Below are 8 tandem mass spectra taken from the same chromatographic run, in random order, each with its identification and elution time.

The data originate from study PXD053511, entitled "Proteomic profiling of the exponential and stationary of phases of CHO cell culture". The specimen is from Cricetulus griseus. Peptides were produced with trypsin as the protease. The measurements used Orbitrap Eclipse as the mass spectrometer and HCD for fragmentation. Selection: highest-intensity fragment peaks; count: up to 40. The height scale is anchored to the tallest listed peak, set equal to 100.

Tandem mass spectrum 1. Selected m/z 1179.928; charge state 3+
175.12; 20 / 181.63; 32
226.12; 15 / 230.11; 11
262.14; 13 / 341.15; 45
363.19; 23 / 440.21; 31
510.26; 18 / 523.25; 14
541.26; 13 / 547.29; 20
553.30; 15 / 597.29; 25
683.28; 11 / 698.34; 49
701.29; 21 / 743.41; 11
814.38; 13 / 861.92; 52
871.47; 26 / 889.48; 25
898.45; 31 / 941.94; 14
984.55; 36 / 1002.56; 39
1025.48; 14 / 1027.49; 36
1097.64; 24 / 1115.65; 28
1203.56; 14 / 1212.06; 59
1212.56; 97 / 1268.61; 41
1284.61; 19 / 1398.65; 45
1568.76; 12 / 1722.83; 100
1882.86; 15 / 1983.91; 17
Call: GFTQLQTLILPQDVTC(cam)PGGINAWESITSFTDK (prob. 0.99)
Assigned peaks:
175.12; 20 ? / 181.63; 32 ?
226.12; 15 internal-PQ / 230.11; 11 internal-TQ
262.14; 13 y2 / 341.15; 45 internal-PQD
363.19; 23 y3 / 440.21; 31 internal-PQDV
510.26; 18 y4 / 523.25; 14 ?
541.26; 13 internal-PQDVT / 547.29; 20 b5
553.30; 15 ? / 597.29; 25 y5
683.28; 11 ? / 698.34; 49 y6
701.29; 21 internal-PQDVTC(cam) / 743.41; 11 ?
814.38; 13 ? / 861.92; 52 y16++
871.47; 26 b8-H2O / 889.48; 25 b8
898.45; 31 y8 / 941.94; 14 y17++
984.55; 36 b9-H2O / 1002.56; 39 b9
1025.48; 14 ? / 1027.49; 36 y9
1097.64; 24 b10-H2O / 1115.65; 28 b10
1203.56; 14 y22-NH3++ / 1212.06; 59 y22++
1212.56; 97 y22++ isotope / 1268.61; 41 y23++
1284.61; 19 y11 / 1398.65; 45 y12
1568.76; 12 y14 / 1722.83; 100 y16
1882.86; 15 y17 / 1983.91; 17 y18
RT (min): 118.9

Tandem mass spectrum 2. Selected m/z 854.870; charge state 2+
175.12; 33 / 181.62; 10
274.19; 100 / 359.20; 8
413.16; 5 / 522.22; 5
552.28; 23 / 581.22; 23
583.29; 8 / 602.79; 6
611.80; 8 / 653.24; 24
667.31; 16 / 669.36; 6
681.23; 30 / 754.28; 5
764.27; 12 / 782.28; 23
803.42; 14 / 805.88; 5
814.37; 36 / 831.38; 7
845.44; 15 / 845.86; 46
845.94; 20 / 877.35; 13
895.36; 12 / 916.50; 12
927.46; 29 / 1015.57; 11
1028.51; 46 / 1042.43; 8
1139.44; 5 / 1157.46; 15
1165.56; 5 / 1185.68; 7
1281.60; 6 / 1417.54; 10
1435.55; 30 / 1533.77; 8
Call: (pyro)-QMEDGHTLFDYDVR (prob. 0.99)
Assigned peaks:
175.12; 33 y1 / 181.62; 10 ?
274.19; 100 y2 / 359.20; 8 ?
413.16; 5 ? / 522.22; 5 ?
552.28; 23 y4 / 581.22; 23 ?
583.29; 8 y9++ / 602.79; 6 y10-H2O++
611.80; 8 y10++ / 653.24; 24 a6
667.31; 16 y5 / 669.36; 6 ?
681.23; 30 b6 / 754.28; 5 a7
764.27; 12 b7-H2O / 782.28; 23 b7
803.42; 14 ? / 805.88; 5 ?
814.37; 36 y6 / 831.38; 7 ?
845.44; 15 ? / 845.86; 46 precursor-H2O++
845.94; 20 ? / 877.35; 13 b8-H2O
895.36; 12 b8 / 916.50; 12 ?
927.46; 29 y7 / 1015.57; 11 ?
1028.51; 46 y8 / 1042.43; 8 b9
1139.44; 5 b10-H2O / 1157.46; 15 b10
1165.56; 5 y9 / 1185.68; 7 ?
1281.60; 6 ? / 1417.54; 10 b12-H2O
1435.55; 30 b12 / 1533.77; 8 ?
RT (min): 80.5

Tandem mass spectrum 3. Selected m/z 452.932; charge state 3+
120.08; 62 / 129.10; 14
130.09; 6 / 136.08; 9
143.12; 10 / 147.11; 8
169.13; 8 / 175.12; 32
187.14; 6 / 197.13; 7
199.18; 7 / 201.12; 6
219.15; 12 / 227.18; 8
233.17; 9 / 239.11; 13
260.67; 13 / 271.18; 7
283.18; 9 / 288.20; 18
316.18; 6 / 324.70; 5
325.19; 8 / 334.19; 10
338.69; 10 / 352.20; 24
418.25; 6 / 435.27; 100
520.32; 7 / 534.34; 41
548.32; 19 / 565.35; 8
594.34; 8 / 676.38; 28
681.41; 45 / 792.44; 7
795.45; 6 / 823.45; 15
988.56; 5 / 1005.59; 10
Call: LTHPVQFVFLR (prob. 0.99)
Assigned peaks:
120.08; 62 immonium F / 129.10; 14 ?
130.09; 6 ? / 136.08; 9 ?
143.12; 10 ? / 147.11; 8 ?
169.13; 8 ? / 175.12; 32 y1
187.14; 6 a2 / 197.13; 7 b2-H2O
199.18; 7 ? / 201.12; 6 ?
219.15; 12 ? / 227.18; 8 ?
233.17; 9 ? / 239.11; 13 internal-TH
260.67; 13 ? / 271.18; 7 y2-NH3
283.18; 9 ? / 288.20; 18 y2
316.18; 6 ? / 324.70; 5 ?
325.19; 8 internal-PVQ / 334.19; 10 b3-H2O
338.69; 10 b6++ / 352.20; 24 b3
418.25; 6 y3-NH3 / 435.27; 100 y3
520.32; 7 a5 / 534.34; 41 y4
548.32; 19 b5 / 565.35; 8 ?
594.34; 8 ? / 676.38; 28 b6
681.41; 45 y5 / 792.44; 7 y6-NH3
795.45; 6 a7 / 823.45; 15 b7
988.56; 5 y8-NH3 / 1005.59; 10 y8
RT (min): 66.6

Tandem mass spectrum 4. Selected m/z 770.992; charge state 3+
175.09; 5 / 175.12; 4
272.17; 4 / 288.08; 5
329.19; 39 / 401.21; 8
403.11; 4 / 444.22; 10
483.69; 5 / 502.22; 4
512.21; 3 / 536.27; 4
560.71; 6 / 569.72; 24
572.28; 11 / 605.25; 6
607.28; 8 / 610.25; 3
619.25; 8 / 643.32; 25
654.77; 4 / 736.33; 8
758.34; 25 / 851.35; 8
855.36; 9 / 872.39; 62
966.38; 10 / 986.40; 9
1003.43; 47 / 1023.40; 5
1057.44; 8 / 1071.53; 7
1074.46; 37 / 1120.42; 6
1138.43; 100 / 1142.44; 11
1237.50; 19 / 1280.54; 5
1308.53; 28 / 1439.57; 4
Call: SSRFEEDDGDVAMNDAQDGPR (prob. 0.99)
Assigned peaks:
175.09; 5 ? / 175.12; 4 y1
272.17; 4 y2 / 288.08; 5 internal-DDG
329.19; 39 y3 / 401.21; 8 ?
403.11; 4 internal-DDGD / 444.22; 10 y4
483.69; 5 b8++ / 502.22; 4 y9++
512.21; 3 b9++ / 536.27; 4 ?
560.71; 6 b10-H2O++ / 569.72; 24 b10++
572.28; 11 y5 / 605.25; 6 ?
607.28; 8 b5 / 610.25; 3 b11-H2O++
619.25; 8 b11++ / 643.32; 25 y6
654.77; 4 b12++ / 736.33; 8 b6
758.34; 25 y7 / 851.35; 8 b7
855.36; 9 y8-NH3 / 872.39; 62 y8
966.38; 10 b8 / 986.40; 9 y9-NH3
1003.43; 47 y9 / 1023.40; 5 b9
1057.44; 8 y10-NH3 / 1071.53; 7 ?
1074.46; 37 y10 / 1120.42; 6 b10-H2O
1138.43; 100 b10 / 1142.44; 11 ?
1237.50; 19 b11 / 1280.54; 5 a12
1308.53; 28 b12 / 1439.57; 4 b13
RT (min): 41.0

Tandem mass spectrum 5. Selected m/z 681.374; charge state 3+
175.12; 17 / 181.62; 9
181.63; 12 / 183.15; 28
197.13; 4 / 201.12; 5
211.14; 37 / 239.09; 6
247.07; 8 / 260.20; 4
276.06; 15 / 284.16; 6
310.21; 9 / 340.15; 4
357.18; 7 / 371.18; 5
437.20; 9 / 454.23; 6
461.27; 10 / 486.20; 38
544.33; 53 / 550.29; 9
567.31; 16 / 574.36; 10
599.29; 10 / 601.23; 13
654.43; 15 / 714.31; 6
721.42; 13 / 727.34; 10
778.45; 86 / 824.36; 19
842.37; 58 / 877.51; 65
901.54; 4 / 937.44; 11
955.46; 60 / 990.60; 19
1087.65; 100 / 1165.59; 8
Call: QLDPLC(cam)DIPLVGFINSLK (prob. 0.99)
Assigned peaks:
175.12; 17 ? / 181.62; 9 ?
181.63; 12 ? / 183.15; 28 internal-PL-CO
197.13; 4 ? / 201.12; 5 internal-SL
211.14; 37 internal-PL / 239.09; 6 ?
247.07; 8 ? / 260.20; 4 y2
276.06; 15 internal-C(cam)D / 284.16; 6 ?
310.21; 9 internal-PLV / 340.15; 4 b3-NH3
357.18; 7 b3 / 371.18; 5 internal-PLC(cam)
437.20; 9 b4-NH3 / 454.23; 6 b4
461.27; 10 y4 / 486.20; 38 internal-DPLC(cam)
544.33; 53 y10++ / 550.29; 9 b5-NH3
567.31; 16 b5 / 574.36; 10 y5
599.29; 10 internal-PLC(cam)DI / 601.23; 13 ?
654.43; 15 ? / 714.31; 6 ?
721.42; 13 y6 / 727.34; 10 b6
778.45; 86 y7 / 824.36; 19 b7-H2O
842.37; 58 b7 / 877.51; 65 y8
901.54; 4 ? / 937.44; 11 b8-H2O
955.46; 60 b8 / 990.60; 19 y9
1087.65; 100 y10 / 1165.59; 8 b10
RT (min): 121.4

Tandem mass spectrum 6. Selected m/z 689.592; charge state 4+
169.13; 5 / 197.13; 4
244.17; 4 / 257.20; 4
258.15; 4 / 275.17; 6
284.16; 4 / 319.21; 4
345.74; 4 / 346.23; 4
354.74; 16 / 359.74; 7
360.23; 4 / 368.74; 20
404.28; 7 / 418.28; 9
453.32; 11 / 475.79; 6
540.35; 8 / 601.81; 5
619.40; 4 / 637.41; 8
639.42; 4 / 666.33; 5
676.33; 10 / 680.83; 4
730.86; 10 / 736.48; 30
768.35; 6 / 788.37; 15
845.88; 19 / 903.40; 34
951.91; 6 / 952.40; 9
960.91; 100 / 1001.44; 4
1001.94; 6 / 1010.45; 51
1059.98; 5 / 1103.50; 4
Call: KKPVPSVVDDDDEEERQIGNTEQK (prob. 0.99)
Assigned peaks:
169.13; 5 internal-PV-CO / 197.13; 4 internal-PV
244.17; 4 ? / 257.20; 4 b2
258.15; 4 y2-NH3 / 275.17; 6 y2
284.16; 4 internal-VPS / 319.21; 4 b6++
345.74; 4 ? / 346.23; 4 ?
354.74; 16 ? / 359.74; 7 b7-H2O++
360.23; 4 b7-NH3++ / 368.74; 20 b7++
404.28; 7 ? / 418.28; 9 b8++
453.32; 11 b4 / 475.79; 6 b9++
540.35; 8 ? / 601.81; 5 y10++
619.40; 4 b6-H2O / 637.41; 8 b6
639.42; 4 ? / 666.33; 5 y11++
676.33; 10 y6 / 680.83; 4 ?
730.86; 10 y12++ / 736.48; 30 b7
768.35; 6 y20+++ / 788.37; 15 y13++
845.88; 19 y14++ / 903.40; 34 y15++
951.91; 6 y16-H2O++ / 952.40; 9 y16-NH3++
960.91; 100 y16++ / 1001.44; 4 y17-H2O++
1001.94; 6 y17-NH3++ / 1010.45; 51 y17++
1059.98; 5 y18++ / 1103.50; 4 y19++
RT (min): 31.3

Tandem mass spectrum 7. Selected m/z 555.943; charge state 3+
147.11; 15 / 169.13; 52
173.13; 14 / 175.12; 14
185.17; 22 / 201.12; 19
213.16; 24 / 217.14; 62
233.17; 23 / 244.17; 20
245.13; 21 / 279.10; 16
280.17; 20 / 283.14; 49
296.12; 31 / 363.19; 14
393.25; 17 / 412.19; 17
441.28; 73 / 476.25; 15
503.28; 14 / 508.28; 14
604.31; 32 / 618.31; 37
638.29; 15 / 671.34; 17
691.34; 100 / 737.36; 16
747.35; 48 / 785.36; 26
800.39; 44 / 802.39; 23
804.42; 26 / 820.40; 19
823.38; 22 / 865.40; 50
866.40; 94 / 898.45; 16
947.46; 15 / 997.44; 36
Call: LTYHGFTVEDATSPK (prob. 0.99)
Assigned peaks:
147.11; 15 y1 / 169.13; 52 ?
173.13; 14 ? / 175.12; 14 ?
185.17; 22 ? / 201.12; 19 ?
213.16; 24 ? / 217.14; 62 ?
233.17; 23 ? / 244.17; 20 y2
245.13; 21 ? / 279.10; 16 ?
280.17; 20 ? / 283.14; 49 ?
296.12; 31 ? / 363.19; 14 ?
393.25; 17 ? / 412.19; 17 ?
441.28; 73 ? / 476.25; 15 ?
503.28; 14 y5 / 508.28; 14 ?
604.31; 32 ? / 618.31; 37 y6
638.29; 15 ? / 671.34; 17 ?
691.34; 100 ? / 737.36; 16 ?
747.35; 48 y7 / 785.36; 26 ?
800.39; 44 ? / 802.39; 23 b7-H2O
804.42; 26 ? / 820.40; 19 b7
823.38; 22 ? / 865.40; 50 ?
866.40; 94 ? / 898.45; 16 ?
947.46; 15 ? / 997.44; 36 ?
RT (min): 51.9

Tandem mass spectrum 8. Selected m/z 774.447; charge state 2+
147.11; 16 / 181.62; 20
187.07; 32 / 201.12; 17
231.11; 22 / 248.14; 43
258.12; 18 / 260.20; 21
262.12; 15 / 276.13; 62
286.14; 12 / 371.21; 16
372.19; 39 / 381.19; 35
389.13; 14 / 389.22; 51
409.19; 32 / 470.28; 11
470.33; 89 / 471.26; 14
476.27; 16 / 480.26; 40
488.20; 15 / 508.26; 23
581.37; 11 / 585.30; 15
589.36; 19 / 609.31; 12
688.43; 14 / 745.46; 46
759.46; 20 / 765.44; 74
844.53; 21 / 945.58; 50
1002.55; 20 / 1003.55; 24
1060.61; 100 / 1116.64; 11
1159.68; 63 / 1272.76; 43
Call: QFLVDTVFQPLLK (prob. 0.99)
Assigned peaks:
147.11; 16 y1 / 181.62; 20 ?
187.07; 32 ? / 201.12; 17 internal-TV
231.11; 22 ? / 248.14; 43 a2
258.12; 18 b2-H2O / 260.20; 21 y2
262.12; 15 ? / 276.13; 62 b2
286.14; 12 ? / 371.21; 16 b3-H2O
372.19; 39 b3-NH3 / 381.19; 35 ?
389.13; 14 ? / 389.22; 51 b3
409.19; 32 ? / 470.28; 11 b4-H2O
470.33; 89 y4 / 471.26; 14 b4-NH3
476.27; 16 ? / 480.26; 40 ?
488.20; 15 ? / 508.26; 23 ?
581.37; 11 y5-NH3 / 585.30; 15 b5-H2O
589.36; 19 ? / 609.31; 12 ?
688.43; 14 ? / 745.46; 46 y6
759.46; 20 ? / 765.44; 74 precursor-H2O++
844.53; 21 y7 / 945.58; 50 y8
1002.55; 20 ? / 1003.55; 24 ?
1060.61; 100 y9 / 1116.64; 11 ?
1159.68; 63 y10 / 1272.76; 43 y11
Probable second peptide in the scan: GEVPC(cam)MVTTASALNEAVLSELK (3+, m/z 773.73): 187.07 (b2), 286.14 (b3), 476.27 (y4), 589.36 (y5), 688.43 (y6), 759.46 (y7), 1002.55 (y9)
RT (min): 106.1